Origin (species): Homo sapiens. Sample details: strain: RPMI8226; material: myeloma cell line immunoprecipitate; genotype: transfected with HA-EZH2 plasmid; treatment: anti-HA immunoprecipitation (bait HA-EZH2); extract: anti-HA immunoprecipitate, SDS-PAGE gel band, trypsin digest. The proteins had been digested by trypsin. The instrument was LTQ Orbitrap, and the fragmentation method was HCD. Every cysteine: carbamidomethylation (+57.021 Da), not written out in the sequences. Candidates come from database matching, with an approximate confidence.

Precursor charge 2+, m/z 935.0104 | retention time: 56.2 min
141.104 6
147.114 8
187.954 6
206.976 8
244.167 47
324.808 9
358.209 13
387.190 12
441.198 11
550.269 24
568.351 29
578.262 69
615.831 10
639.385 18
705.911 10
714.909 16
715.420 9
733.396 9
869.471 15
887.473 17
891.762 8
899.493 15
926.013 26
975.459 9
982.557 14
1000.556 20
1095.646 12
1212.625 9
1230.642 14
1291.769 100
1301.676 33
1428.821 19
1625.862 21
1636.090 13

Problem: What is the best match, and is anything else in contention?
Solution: APEEHPILLTEAPLNPK
Posterior probability: 0.99

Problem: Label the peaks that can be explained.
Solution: {"a2": 141.104, "y1": 147.114, "y2": 244.167, "y3": 358.209, "y5": 568.351, "b11 2+": 615.831, "y6": 639.385, "y8": 869.471, "b8": 887.473, "y16 2+": 899.493, "precursor-H2O 2+": 926.013, "y9": 982.557, "b9": 1000.556, "y10": 1095.646, "b11-H2O": 1212.625, "b11": 1230.642, "b12": 1301.676, "b15": 1625.862}